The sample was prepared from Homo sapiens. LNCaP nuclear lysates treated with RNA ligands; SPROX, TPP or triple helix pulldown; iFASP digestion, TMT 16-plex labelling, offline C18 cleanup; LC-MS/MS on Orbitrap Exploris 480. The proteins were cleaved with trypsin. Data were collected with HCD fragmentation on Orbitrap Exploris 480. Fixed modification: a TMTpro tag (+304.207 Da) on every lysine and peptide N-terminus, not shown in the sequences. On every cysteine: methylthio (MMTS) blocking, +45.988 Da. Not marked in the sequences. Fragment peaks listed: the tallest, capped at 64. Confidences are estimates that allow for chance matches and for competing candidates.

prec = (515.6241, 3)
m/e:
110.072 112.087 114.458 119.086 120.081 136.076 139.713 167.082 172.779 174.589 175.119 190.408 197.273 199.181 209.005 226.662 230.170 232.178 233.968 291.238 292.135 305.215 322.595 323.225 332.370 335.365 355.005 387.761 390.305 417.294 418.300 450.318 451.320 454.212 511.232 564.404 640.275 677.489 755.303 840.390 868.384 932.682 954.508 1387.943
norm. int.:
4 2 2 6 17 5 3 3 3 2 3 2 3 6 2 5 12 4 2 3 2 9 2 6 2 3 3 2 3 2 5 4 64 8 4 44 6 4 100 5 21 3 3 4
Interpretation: CGEDLIIK (prob. 99%)
Monoisotopic mass: 1543.8599 Da; Error: -6.1 ppm; Bond coverage: 7 of 7; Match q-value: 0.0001; Protein match: TAR DNA-binding protein 43 (TARDBP, Q13148); Location: 244-251; Measured neutral mass: 1543.850 Da; Termini: one end was not made by the enzyme; Stretches of unproven order: none
Peak assignments: tag ion (305.215); y1 (451.320); b1 (454.212); b2 (511.232); y2 (564.404); b3 (640.275); y3 (677.489); b4 (755.303); a5 (840.390); b5 (868.384)